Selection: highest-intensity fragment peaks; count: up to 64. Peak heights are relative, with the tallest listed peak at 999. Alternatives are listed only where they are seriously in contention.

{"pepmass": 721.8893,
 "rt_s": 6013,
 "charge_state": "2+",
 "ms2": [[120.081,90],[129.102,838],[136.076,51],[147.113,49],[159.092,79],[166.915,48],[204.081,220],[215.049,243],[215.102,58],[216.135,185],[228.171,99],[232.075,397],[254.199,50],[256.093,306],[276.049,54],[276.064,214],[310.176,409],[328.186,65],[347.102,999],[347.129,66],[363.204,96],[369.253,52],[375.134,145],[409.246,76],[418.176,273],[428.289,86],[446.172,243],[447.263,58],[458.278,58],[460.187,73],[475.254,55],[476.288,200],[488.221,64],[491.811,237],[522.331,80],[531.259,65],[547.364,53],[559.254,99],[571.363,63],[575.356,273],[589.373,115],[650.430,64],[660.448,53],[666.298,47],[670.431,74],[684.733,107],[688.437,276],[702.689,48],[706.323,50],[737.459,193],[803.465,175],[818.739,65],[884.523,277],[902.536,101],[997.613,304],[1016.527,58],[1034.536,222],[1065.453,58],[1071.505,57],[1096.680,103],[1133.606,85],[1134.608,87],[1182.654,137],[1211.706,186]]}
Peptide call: AC[Carbamidomethyl]DVLFSKLVKY
Est. probability: 0.99
Modified residues: carbamidomethylation on C2
Calculated monoisotopic mass: 1441.7639 Da
Precursor mass error: +0.1 ppm
Matched intensity: 61%
Cleavages seen: 9 of 11
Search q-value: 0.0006
Specificity: one end was not made by the enzyme
Order taken from the database: A1-C2, K11-Y12
Annotation:
120.08 → F immonium
136.08 → Y immonium
204.08 → a2
215.10 → internal-DV
216.14 → internal-SK
228.17 → internal-VK
232.08 → b2
276.06 → internal-C[Carbamidomethyl]D
310.18 → y2
328.19 → internal-DVL
347.10 → b3
363.20 → internal-FSK
375.13 → internal-C[Carbamidomethyl]DV
409.25 → y3
418.18 → a4
428.29 → internal-SKLV
446.17 → b4
447.26 → internal-VLFS
475.25 → internal-DVLF
476.29 → internal-LFSK
488.22 → internal-C[Carbamidomethyl]DVL
522.33 → y4
531.26 → a5
559.25 → b5
650.43 → y5
706.32 → b6
737.46 → y6
884.52 → y7
997.61 → y8
1016.53 → b9-H2O
1034.54 → b9
1096.68 → y9
1133.61 → b10
1134.61 → b10 M+1
1211.71 → y10

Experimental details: The proteins underwent Asp-N digestion. MS2 spectra: HCD, acquired on Orbitrap Exploris 480.